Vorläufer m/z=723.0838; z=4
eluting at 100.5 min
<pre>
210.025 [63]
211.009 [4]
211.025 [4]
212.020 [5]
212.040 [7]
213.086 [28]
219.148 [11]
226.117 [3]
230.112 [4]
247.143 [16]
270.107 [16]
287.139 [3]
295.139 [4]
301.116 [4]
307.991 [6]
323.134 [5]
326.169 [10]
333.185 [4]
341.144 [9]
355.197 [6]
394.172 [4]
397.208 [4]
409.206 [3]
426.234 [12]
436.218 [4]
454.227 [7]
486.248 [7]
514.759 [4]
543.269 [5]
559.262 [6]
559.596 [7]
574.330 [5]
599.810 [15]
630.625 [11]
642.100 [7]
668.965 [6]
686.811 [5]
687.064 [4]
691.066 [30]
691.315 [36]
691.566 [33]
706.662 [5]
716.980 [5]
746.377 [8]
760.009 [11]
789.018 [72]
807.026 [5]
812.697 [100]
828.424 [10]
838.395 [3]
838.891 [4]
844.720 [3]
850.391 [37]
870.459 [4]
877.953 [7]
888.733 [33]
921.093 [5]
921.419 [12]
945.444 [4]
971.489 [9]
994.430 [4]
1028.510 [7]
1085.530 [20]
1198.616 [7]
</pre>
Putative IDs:
* AGPDLASC(cam)LDVDEC(cam)RERGPALC(cam)GSQR	0.90
PTMs: carbamidomethylation on C8, carbamidomethylation on C14 and carbamidomethylation on C22 | Elemental formula: C114H189N39O43S3 | Share of listed intensity explained: 64% | Protein: Latent-transforming growth factor beta-binding protein 4 (LTBP4, Q8N2S1) | Taxon: Homo sapiens | Neutral mass: 2888.306 Da | Order not fixed by the main ion series: A1-G2, V11-D12, E13-R17, G18-R26
Fragment matches:
812.70,y21^3+
789.02,y20^3+
850.39,y22^3+
691.32,y24^4+ iso1
888.73,y23^3+
691.57,y24^4+ iso2
691.07,y24^4+
213.09,internal-PD
270.11,internal-GPD
426.23,a5
921.42,y24^3+ iso1
760.01,y19^3+
630.63,y16^3+
326.17,internal-PDL
341.14,b4
454.23,b5
559.60,y14^3+ iso1
559.26,y14^3+
668.97,y17^3+
706.66,y18^3+
323.13,b4-H2O
921.09,y24^3+
397.21,internal-PDLA
994.43,y17-NH3^2+
945.44,y9
838.89,y14^2+ iso1
436.22,b5-H2O
838.40,y14^2+
226.12,b3

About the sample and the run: The study's record names Homo sapiens and Mus musculus. Peptides were produced with trypsin as the protease. The instrument in this experiment was Q Exactive.